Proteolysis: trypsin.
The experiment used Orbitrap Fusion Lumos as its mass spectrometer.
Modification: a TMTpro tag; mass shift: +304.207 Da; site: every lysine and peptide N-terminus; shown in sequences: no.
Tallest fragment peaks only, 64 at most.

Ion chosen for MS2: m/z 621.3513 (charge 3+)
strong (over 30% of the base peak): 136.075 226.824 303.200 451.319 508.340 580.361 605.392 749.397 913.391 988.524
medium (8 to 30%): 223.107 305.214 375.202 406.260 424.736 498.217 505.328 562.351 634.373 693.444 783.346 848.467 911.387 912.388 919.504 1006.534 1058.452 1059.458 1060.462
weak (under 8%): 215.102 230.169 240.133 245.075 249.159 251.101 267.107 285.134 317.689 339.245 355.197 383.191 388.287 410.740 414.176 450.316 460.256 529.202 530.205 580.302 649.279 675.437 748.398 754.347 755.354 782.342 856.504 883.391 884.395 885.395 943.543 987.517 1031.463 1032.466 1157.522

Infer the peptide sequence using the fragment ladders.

For precursor m/z 621.3513 and charge 3+: neutral mass 1861.032 Da.

y series, C-terminal end first, starting from the mass of water plus a proton (19.018):
y1 451.319: +432.301 = K(+304.21)
y2 580.361: +129.042 = E
y3 693.444: +113.083 = L/I
y4 856.504: +163.060 = Y
y5 943.543: +87.039 = S
From the last y ion to the intact peptide (MH+): 918.50 = a gap that this step does not resolve

b series, read from the N-terminus, starting from a proton (1.007):
b1 406.260: +405.253 = T with the terminal +304.21
b2 505.328: +99.068 = V
b3 634.373: +129.045 = perhaps E
b4 749.397: +115.024 = D
b5 848.467: +99.070 = V
b6 919.504: +71.037 = A
b7 1006.534: +87.030 = S

That gives TV[129.045]DVASYLEK; these steps do not settle the rest. L = Leu or Ile.

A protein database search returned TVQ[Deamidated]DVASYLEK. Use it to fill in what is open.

Gap 129.045 -> Q[Deamidated] (129.043)
The peptide's calculated mass is 1861.033 Da.

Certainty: 0.99
Peaks accounted for:
451.319,y1
580.361,y2
693.444,y3
856.504,y4
943.543,y5
406.260,b1
505.328,b2
634.373,b3
749.397,b4
848.467,b5
919.504,b6
1006.534,b7
562.351,y2-H2O
675.437,y3-H2O
988.524,b7-H2O
215.102,DV internal
223.107,SY-CO internal
245.075,Q[Deamidated]D internal
251.101,SY internal
136.075,immonium Y
305.214,whole tag